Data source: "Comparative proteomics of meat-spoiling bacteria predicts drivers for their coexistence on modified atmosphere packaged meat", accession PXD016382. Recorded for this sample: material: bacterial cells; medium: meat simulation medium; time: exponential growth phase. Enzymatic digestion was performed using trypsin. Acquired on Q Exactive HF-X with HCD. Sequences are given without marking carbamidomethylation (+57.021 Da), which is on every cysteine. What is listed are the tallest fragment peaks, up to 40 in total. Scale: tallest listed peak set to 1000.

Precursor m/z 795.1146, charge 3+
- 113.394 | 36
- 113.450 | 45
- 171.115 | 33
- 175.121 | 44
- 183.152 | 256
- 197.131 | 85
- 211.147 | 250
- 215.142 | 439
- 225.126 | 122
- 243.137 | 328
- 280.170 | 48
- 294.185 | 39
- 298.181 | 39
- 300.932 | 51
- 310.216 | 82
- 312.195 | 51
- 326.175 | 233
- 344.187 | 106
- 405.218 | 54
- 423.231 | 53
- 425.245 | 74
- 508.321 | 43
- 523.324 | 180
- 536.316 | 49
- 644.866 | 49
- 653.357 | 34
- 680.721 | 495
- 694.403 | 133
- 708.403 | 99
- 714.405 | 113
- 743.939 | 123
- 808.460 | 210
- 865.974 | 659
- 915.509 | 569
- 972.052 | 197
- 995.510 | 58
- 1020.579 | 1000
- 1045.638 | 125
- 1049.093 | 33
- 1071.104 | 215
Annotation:
- internal GL, 171.115
- y1+, 175.121
- internal PL-CO, 183.152
- internal PL, 211.147
- a2+, 215.142
- b2-H2O+, 225.126
- b2+, 243.137
- internal LTP-H2O, 294.185
- internal PLV, 310.216
- internal LTP, 312.195
- b3-H2O+, 326.175
- b3+, 344.187
- b4-H2O+, 423.231
- internal PLVD, 425.245
- y10++, 523.324
- b5-H2O+, 536.316
- y12++, 644.866
- internal PLVDEV, 653.357
- y19+++, 680.721
- y13++, 694.403
- y20+++, 714.405
- y14++, 743.939
- y15++, 808.460
- y16++, 865.974
- y17++, 915.509
- y18++, 972.052
- y19++, 1020.579
- y10+, 1045.638
- y20++, 1071.104
Interpretation: ELTPLVDEVVQDGLGGIFGIRR (about even, 50%); alternatively EITPLVDEVVQDGLGGIFGIRR (about even, 50%)
Observed mass: 2382.322 Da